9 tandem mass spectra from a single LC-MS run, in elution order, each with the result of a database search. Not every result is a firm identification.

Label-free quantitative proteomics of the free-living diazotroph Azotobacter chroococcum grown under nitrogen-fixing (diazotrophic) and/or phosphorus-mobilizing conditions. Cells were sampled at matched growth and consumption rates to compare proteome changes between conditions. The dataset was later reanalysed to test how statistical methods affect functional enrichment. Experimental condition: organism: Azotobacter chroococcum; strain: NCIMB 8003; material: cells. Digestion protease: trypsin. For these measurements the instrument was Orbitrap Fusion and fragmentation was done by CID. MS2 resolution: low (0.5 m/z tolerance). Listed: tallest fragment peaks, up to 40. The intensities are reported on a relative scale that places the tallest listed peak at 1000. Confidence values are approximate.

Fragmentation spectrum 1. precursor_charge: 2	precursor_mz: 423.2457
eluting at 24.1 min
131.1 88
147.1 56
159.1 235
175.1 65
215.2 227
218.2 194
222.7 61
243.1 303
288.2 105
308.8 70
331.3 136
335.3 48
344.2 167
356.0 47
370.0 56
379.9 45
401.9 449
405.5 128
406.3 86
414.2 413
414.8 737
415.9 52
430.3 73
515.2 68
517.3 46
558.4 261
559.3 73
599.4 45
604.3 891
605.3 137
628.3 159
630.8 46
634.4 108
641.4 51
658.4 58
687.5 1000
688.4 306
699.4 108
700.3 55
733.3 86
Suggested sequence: SAEQVIAK (98%)
Fragment matches:
y1	147.1
y2	218.2
y3	331.3
y4	430.3
y5	558.4
y6	687.5
y6^2	344.2
y7^2	379.9
b2	159.1
b3	288.2
b5	515.2
b6	628.3
b7	699.4
y6-H2O^2	335.3
a2	131.1
p-H2O^2	414.2
y5 isotope	559.3
y6 isotope	688.4
b7 isotope	700.3

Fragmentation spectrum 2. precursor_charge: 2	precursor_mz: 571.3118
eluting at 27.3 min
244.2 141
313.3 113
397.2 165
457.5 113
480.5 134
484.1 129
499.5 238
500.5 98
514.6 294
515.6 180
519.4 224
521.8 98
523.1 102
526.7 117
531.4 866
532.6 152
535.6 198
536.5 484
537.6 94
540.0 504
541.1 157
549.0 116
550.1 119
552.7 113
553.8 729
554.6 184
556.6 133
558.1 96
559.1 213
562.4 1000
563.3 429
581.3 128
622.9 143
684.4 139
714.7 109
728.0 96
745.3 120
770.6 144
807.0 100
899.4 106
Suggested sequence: LTQAFAHEPK (45%)
Fragment matches:
y2	244.2
y5	581.3
b4-NH3	397.2
p-H2O^2	562.4

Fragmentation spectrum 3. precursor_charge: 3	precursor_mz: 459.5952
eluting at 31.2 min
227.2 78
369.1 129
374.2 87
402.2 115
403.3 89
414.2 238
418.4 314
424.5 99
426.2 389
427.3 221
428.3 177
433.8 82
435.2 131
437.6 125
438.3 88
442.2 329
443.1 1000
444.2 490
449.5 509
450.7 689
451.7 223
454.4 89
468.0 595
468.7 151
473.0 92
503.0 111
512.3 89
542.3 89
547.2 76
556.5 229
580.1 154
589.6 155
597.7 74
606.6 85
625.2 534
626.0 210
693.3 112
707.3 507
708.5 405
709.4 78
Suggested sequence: KAGADVKGFEGLGK (90%)
Fragment matches:
y4	374.2
y7	707.3
y8^2	418.4
y9^2	468.0
y12^2	589.6
y13^2	625.2
b5	443.1
b6	542.3
b9^2	437.6

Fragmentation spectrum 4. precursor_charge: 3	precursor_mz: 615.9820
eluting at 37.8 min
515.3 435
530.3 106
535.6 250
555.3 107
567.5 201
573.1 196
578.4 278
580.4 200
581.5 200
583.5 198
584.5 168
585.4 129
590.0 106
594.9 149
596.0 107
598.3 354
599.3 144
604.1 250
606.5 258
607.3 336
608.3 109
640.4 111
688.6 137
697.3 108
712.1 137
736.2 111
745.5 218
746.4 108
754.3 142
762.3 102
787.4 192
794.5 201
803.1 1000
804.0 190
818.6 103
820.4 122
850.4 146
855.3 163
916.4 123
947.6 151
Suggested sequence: LKDTKTNEEFFQSMK (95%)
Fragment matches:
y5	640.4
y6	787.4
y7	916.4
y9^2	580.4
y12^2	745.5
y13^2	803.1
b9^2	530.3
b10^2	604.1
b14^2	850.4

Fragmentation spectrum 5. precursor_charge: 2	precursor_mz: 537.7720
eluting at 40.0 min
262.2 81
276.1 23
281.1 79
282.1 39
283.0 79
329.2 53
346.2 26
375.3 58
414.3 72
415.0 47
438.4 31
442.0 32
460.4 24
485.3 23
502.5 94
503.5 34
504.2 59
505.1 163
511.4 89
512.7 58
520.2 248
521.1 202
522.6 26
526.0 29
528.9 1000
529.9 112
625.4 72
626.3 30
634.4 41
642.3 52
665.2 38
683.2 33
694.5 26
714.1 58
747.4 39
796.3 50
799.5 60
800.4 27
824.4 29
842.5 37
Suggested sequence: QFSSSYLSR (70%)
Fragment matches:
y2	262.2
y3	375.3
y5	625.4
y7	799.5
b2	276.1
y6-H2O	694.5
b3-NH3	346.2
b5-NH3	520.2
b6-NH3	683.2
b7-NH3	796.3
p-H2O^2	528.9
y5 isotope	626.3
y7 isotope	800.4

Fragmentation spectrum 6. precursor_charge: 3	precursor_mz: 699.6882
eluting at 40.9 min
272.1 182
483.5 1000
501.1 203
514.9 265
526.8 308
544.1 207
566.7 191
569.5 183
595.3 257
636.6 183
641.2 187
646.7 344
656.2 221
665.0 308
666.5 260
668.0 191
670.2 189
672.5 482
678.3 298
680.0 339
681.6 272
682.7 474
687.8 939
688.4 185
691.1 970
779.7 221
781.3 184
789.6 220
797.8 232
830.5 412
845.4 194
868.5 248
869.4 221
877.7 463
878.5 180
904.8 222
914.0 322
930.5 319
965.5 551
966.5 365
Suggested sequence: none found

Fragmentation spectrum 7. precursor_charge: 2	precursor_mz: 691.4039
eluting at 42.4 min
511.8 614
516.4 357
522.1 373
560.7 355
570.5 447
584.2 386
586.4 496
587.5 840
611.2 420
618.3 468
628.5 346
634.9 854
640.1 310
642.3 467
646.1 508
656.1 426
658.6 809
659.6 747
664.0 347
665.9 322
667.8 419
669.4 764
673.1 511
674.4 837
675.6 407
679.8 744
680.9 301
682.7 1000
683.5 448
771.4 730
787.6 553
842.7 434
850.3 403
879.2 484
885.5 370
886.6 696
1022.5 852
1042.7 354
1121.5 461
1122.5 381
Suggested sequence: LPEAEALAAVNKR (98%)
Fragment matches:
y4	516.4
y5	587.5
y6	658.6
y7	771.4
y8	842.7
y10	1042.7
y10^2	522.1
y11^2	586.4
y12^2	634.9
p-H2O^2	682.7

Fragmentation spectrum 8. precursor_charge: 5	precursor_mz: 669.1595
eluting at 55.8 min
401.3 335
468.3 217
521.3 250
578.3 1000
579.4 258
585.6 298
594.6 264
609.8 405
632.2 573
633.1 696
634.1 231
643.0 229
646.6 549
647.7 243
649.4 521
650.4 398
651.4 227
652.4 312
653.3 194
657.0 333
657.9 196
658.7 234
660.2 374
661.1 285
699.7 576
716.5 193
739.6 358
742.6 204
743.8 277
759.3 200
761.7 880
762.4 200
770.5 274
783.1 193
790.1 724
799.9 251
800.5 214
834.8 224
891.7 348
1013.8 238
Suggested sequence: unknown

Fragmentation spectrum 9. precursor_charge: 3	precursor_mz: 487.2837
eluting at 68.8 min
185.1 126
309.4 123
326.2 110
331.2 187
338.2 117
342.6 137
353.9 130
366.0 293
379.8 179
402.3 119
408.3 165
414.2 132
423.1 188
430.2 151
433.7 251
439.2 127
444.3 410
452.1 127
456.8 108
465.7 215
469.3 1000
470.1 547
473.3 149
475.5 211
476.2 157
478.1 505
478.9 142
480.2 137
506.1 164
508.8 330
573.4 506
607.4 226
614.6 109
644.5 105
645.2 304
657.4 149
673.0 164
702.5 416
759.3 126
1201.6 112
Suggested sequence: DLRPYLEELAIK (99%)
Fragment matches:
y3	331.2
y4	444.3
y5	573.4
y6	702.5
y7^2	408.3
y11^2	673.0
b5	645.2
b6^2	379.8
b8^2	508.8
b11^2	657.4
y10-H2O^2	607.4